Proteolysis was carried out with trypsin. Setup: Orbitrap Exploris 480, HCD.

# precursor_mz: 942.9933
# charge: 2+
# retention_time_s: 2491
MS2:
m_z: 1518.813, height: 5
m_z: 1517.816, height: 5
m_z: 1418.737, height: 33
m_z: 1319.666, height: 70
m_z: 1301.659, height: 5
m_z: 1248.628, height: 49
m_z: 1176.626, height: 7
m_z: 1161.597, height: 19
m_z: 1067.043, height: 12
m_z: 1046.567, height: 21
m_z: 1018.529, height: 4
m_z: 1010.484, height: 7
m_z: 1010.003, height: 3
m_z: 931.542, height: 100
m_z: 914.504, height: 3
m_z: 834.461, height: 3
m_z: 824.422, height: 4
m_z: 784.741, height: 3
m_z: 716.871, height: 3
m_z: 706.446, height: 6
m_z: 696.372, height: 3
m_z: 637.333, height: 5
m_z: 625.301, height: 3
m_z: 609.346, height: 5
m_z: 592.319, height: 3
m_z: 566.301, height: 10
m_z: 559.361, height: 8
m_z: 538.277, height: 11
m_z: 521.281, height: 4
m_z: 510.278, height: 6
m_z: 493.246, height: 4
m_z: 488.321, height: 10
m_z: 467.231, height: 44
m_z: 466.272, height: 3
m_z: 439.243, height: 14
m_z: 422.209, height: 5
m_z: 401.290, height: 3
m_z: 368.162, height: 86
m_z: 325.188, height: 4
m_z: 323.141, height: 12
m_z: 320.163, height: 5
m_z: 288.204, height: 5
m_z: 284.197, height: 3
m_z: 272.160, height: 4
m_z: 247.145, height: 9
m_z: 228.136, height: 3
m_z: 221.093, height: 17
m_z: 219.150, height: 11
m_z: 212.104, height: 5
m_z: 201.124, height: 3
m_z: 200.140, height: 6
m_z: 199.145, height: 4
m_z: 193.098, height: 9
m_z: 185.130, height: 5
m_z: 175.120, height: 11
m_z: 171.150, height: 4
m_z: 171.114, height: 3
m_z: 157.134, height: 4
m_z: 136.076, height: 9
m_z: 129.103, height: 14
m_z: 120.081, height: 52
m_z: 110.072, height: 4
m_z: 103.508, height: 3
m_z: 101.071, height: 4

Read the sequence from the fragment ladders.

The precursor, m/z 942.9933 with charge state 2+, has neutral mass 1883.972 Da.

y ladder as read from the C-terminus, with water plus a proton (19.018) as the base:
y1 175.120: +156.102 = R
y2 288.204: +113.084 = L/I
y3 401.290: +113.086 = L/I
y4 488.321: +87.031 = S
y5 559.361: +71.040 = A
y? 931.542: +372.181 = a stretch that the mass alone does not identify
y? 1046.567: +115.025 = D
y? 1161.597: +115.030 = D
y? 1248.628: +87.031 = S
y? 1319.666: +71.038 = A
y? 1418.737: +99.071 = V
y? 1517.816: +99.079 = V
MH+ exceeds the last y ion by 367.16, corresponding to a stretch that the mass alone does not identify

b-ion series, N-terminus onward, starting at 1.007 (a proton):
b2 221.093: +220.086 = possibly G + Y
b3 368.162: +147.069 = F
b4 467.231: +99.069 = V
b5 566.301: +99.070 = V
b6 637.333: +71.032 = A

Sequence with mass gaps: (220.086 Da)FVVASDD(372.181 Da)ASLLR. Read L as L or I.

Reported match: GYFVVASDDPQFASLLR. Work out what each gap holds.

220.086 = GY (calculated 220.085)
372.181 = PQF (calculated 372.180)
Whole peptide: calculated 1883.942 Da, measured 1883.972.

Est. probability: 90%
Explained peaks: y1 = 175.12, y2 = 288.20, y3 = 401.29, y4 = 488.32, y5 = 559.36, y8 = 931.54, y8^2+ = 466.27, y9 = 1046.57, y10 = 1161.60, y11 = 1248.63, y12 = 1319.67, y13 = 1418.74, y14 = 1517.82, b2 = 221.09, b3 = 368.16, b4 = 467.23, b5 = 566.30, b6 = 637.33, y12-H2O = 1301.66, y15-NH3^2+ = 824.42, a2 = 193.10, a6 = 609.35, int VA = 171.11, int VV-CO = 171.15, int VV = 199.15, int SL = 201.12, int FV-CO = 219.15, int FV = 247.15, int ASL = 272.16, immonium Q = 101.07, immonium F = 120.08, immonium Y = 136.08, y14 13C = 1518.81